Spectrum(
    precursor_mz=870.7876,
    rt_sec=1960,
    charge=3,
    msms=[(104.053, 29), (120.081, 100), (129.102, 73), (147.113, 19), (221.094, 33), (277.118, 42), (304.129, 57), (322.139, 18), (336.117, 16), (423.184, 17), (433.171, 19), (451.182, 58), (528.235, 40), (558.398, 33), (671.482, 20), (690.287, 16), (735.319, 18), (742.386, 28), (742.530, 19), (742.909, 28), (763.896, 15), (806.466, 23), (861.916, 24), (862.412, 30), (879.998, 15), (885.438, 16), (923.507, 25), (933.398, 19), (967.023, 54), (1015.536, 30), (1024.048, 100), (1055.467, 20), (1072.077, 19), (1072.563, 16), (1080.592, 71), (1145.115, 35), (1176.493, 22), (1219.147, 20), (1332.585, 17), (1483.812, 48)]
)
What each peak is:
147.11  y1
558.40  y5
671.48  y6
742.53  y7
1483.81  y14
806.47  y15++
880.00  y16++
923.51  y17++
967.02  y18++
1024.05  y19++
1080.59  y20++
1145.12  y21++
322.14  b3
451.18  b4
129.10  y1-H2O
1015.54  y19-NH3++
1072.08  y20-NH3++
304.13  b3-H2O
433.17  b4-H2O
423.18  a4
277.12  int(FE)
120.08  immonium F
Suggested sequence: SSFELNSSFKPSGDQEQAIGKLLK (confidence 99%)
Calculated mass: 2609.3337 Da
Precursor mass error: +2.8 ppm
Share of listed intensity explained: 69%
Taxon: Akkermansia muciniphila
Neutral mass: 2609.341 Da
Order not fixed by the main ion series: S1-F3, P11-Q17, G20-L23

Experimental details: Organism(s): Akkermansia muciniphila ATCC BAA-835. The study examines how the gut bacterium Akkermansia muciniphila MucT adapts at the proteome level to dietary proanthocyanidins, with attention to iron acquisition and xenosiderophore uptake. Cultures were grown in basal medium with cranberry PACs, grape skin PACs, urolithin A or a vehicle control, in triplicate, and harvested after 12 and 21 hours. Conditions of this sample: strain: MucT (ATCC BAA-835); material: cells; medium: basal medium; treatment: vehicle control; time: 21 h. The protein sample was treated with trypsin for digestion. The fragmentation method was HCD, and the measurements were made on Orbitrap Exploris 480.